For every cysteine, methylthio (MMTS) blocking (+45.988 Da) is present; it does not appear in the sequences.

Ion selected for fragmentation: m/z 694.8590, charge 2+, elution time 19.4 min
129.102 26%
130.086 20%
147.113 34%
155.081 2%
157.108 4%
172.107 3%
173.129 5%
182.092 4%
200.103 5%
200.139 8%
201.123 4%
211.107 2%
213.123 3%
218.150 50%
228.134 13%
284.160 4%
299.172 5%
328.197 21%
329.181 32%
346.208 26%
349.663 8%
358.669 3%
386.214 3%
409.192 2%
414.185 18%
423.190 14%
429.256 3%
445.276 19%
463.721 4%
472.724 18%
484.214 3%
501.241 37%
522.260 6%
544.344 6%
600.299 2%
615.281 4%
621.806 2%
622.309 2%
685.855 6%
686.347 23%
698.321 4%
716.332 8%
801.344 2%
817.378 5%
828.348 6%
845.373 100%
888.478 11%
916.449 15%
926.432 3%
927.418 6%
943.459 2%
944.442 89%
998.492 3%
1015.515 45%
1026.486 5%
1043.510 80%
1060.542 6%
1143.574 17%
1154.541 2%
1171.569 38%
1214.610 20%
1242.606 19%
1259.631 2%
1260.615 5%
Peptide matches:
1. RTQDGGTEVVQAK | secure, 99%
Modifications: none
Precursor error: -1.5 ppm
Share of listed intensity explained: 95%
Source protein: Malate dehydrogenase (AXG93_4905s1040, A0A176VHL4)
Protein's organism: Marchantia polymorpha
Measured neutral mass: 1387.703 Da
Marked peaks:
129.102 26% y1-H2O
130.086 20% y1-NH3
147.113 34% y1
155.081 2% ?
157.108 4% ?
172.107 3% internal QA-CO
173.129 5% ?
182.092 4% ?
200.103 5% internal QA
200.139 8% y2-H2O
201.123 4% y2-NH3
211.107 2% ?
213.123 3% ?
218.150 50% y2
228.134 13% internal VQ
284.160 4% ?
299.172 5% internal VQA
328.197 21% y3-H2O
329.181 32% y3-NH3
346.208 26% y3
349.663 8% b7-H2O²⁺
358.669 3% b7²⁺
386.214 3% b3
409.192 2% ?
414.185 18% b8-H2O²⁺
423.190 14% b8²⁺
429.256 3% ?
445.276 19% y4
463.721 4% b9-H2O²⁺
472.724 18% b9²⁺
484.214 3% b4-NH3
501.241 37% b4
522.260 6% b10²⁺
544.344 6% y5
600.299 2% ?
615.281 4% b6
621.806 2% b12²⁺
622.309 2% b12²⁺ 13C
685.855 6% parent-H2O²⁺
686.347 23% parent-NH3²⁺
698.321 4% b7-H2O
716.332 8% b7
801.344 2% ?
817.378 5% a8
828.348 6% b8-NH3
845.373 100% b8
888.478 11% y9
916.449 15% a9
926.432 3% b9-H2O
927.418 6% b9-NH3
943.459 2% ?
944.442 89% b9
998.492 3% ?
1015.515 45% a10
1026.486 5% b10-NH3
1043.510 80% b10
1060.542 6% ?
1143.574 17% a11
1154.541 2% b11-NH3
1171.569 38% b11
1214.610 20% a12
1242.606 19% b12
1259.631 2% ?
1260.615 5% ?

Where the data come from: Origin (species): Marchantia polymorpha. enzyme=trypsin. How were the spectra acquired? On Orbitrap Exploris 480, using HCD.